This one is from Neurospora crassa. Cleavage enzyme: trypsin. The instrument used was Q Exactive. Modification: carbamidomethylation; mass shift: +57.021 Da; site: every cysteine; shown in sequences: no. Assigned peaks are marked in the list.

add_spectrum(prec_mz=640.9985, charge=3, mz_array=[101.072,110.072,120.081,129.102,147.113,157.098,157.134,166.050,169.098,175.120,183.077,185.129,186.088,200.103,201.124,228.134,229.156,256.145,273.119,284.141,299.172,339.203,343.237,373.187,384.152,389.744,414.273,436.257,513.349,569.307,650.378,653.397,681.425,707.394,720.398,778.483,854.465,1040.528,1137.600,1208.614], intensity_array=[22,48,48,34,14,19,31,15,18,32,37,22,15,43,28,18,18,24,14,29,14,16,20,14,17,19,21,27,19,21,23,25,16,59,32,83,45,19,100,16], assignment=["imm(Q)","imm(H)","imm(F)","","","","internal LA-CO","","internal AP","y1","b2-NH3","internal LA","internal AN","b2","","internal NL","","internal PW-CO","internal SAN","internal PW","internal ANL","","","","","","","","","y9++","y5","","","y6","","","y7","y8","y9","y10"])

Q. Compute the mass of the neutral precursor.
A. 1919.974 Da, obtained as 3 × (m/z − 1.00728).

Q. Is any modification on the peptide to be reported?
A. No, nothing to report.

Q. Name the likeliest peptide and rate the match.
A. AQQSANLAPWFGPHLQR
Confidence: 0.99

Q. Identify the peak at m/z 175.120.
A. mz=175.120; ion=y1; description=the last residue (R), charge 1+